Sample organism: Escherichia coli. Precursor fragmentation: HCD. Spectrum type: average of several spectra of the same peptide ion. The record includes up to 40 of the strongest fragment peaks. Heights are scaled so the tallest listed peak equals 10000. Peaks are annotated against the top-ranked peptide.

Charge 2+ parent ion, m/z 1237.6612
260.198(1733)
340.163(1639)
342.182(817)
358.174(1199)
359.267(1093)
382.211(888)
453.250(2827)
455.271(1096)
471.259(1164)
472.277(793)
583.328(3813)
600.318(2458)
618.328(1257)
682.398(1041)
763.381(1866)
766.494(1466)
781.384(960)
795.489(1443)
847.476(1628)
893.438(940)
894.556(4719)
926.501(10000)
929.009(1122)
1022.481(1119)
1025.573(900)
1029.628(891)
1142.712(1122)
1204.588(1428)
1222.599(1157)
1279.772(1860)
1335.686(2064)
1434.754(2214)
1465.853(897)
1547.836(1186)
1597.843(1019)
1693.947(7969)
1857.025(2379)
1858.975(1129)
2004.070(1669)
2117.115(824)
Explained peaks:
y14+	1693.947
b6-H2O+	453.250
b7-H2O+	600.318
y15+	1857.025
b8-H2O+	763.381
y11+	1279.772
y2+	260.198
y16+	2004.070
b5-H2O+	340.163
y14++	847.476
b7+	618.328
b5+	358.174
b6+	471.259
y15++	929.009
y10+	1142.712
y3+	359.267
y12+	1465.853
y9+	1029.628
Proposed peptide: GGAATLFYPMWHLEVESLLVLK (confidence 90%)
Modifications: none
Molecular formula: C118H180N26O30S
Calculated monoisotopic mass: 2473.3079 Da
Explained intensity: 46%
Backbone bonds with an ion: 10 of 21
From protein: Ribonucleoside-diphosphate reductase 1 subunit alpha (nrdA, P00452)
Location: 299-320
Order not fixed by the main ion series: G1-T5, P9-M10, E14-L19, L21-K22